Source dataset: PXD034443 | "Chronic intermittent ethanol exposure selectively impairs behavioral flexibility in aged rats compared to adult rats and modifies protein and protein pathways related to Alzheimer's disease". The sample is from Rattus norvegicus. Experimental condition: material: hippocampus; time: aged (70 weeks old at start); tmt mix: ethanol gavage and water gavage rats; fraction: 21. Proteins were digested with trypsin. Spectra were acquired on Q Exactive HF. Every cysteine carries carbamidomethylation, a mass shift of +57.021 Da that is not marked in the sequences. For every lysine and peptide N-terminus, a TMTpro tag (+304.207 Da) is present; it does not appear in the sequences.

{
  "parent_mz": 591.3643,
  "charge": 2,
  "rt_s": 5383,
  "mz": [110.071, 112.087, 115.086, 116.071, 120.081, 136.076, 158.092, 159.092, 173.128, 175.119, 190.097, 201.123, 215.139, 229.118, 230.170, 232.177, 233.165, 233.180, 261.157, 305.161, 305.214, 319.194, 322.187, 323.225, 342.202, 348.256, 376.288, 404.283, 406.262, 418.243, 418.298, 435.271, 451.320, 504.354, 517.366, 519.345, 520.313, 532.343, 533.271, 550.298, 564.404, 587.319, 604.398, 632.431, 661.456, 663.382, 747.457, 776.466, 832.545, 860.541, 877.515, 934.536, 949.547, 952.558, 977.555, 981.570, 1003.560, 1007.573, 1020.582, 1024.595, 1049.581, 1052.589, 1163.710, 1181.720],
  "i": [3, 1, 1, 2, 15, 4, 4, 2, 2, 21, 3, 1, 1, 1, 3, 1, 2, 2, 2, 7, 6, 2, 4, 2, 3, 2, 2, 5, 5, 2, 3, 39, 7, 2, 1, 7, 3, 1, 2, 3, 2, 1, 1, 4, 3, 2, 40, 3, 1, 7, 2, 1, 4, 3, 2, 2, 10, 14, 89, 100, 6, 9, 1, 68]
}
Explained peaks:
  175.12 y1
  322.19 y2
  435.27 y3
  550.30 y4
  663.38 y5
  776.47 y6
  406.26 b1
  519.35 b2
  632.43 b3
  747.46 b4
  860.54 b5
  158.09 y1-NH3
  305.16 y2-NH3
  418.24 y3-NH3
  533.27 y4-NH3
  832.55 a5
  1181.72 precursor
  342.20 int. ILD
  112.09 R-NH3 immonium
  120.08 F immonium
  305.21 whole tag
Proposed sequence: TILDIFR, near certain
PTMs: only the fixed ones
Intensity explained: 44%
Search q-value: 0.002
Precursor neutral mass: 1180.714 Da
Cleavage: one end was not made by the enzyme
Residues the ladder does not order: none